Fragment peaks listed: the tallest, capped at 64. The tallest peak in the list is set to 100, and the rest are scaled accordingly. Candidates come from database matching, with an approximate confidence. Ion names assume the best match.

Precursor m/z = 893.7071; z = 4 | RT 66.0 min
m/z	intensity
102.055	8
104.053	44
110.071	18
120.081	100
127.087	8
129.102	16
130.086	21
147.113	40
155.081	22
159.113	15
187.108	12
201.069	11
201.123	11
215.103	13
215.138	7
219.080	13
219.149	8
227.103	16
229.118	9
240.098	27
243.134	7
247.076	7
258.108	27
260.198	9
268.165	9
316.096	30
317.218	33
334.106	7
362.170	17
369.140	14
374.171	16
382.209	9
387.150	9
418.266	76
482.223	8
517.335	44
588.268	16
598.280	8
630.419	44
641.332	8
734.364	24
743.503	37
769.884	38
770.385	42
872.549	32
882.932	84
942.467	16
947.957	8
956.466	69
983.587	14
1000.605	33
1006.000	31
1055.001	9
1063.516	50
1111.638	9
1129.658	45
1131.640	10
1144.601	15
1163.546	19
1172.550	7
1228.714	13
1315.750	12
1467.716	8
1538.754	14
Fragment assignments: 147.113 = y(1) +K, 260.198 = y(2) +I, 317.218 = y(3) +G, 159.113 = y(3)^2+, 418.266 = y(4) +T, 517.335 = y(5) +V, 630.419 = y(6) +L, 743.503 = y(7) +I, 872.549 = y(8) +E, 1000.605 = y(9) +Q, 1228.714 = y(11) +VE, 1315.750 = y(12) +S, 155.081 = b(2) +GP, 268.165 = b(3) +I, 382.209 = b(4) +N, 598.280 = b(6) +TD, 1144.601 = b(11), 641.332 = b(12)^2+ +H, 1467.716 = b(14) +AD, 734.364 = b(14)^2+, 1538.754 = b(15) +A, 769.884 = b(15)^2+, 882.932 = b(17)^2+ +PE, 956.466 = b(18)^2+ +F, 1006.000 = b(19)^2+ +V, 1063.516 = b(20)^2+ +D, 1172.550 = b(22)^2+ +MS, 129.102 = y(1)-H2O, 130.086 = y(1)-NH3, 201.123 = y(4)-NH3^2+, 1111.638 = y(10)-H2O, 942.467 = b(9)-H2O, 947.957 = b(18)-NH3^2+, 1055.001 = b(20)-NH3^2+, 1163.546 = b(22)-H2O^2+, 127.087 = a(2), 187.108 = internal-SV, 201.069 = internal-MS-H2O, 215.103 = internal-VD, 215.138 = internal-EI-CO, 219.080 = internal-MS, 227.103 = internal-PE, 229.118 = internal-VE, 240.098 = internal-EQ-H2O, 243.134 = internal-EI, 247.076 = internal-DM, 258.108 = internal-EQ, 316.096 = internal-DMS-H2O, 334.106 = internal-DMS, 362.170 = internal-FVD, 369.140 = internal-EQE-H2O, 374.171 = internal-PEF, 387.150 = internal-EQE, 588.268 = internal-PEFVD, 102.055 = immonium E, 104.053 = immonium M, 110.071 = immonium H, 120.081 = immonium F, 770.385 = b(15)^2+ isotope
Sequence: GPINTDKYAAIHADAPEFVDMSVEQEILVTGIK
Match confidence: 0.99
Other possibilities: none close
Modified residues: none; Backbone bonds with an ion: 23 of 32; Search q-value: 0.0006; Precursor neutral mass: 3570.799 Da

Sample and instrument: The proteins had been digested by trypsin. Precursors were fragmented using HCD; instrument: Q Exactive Plus.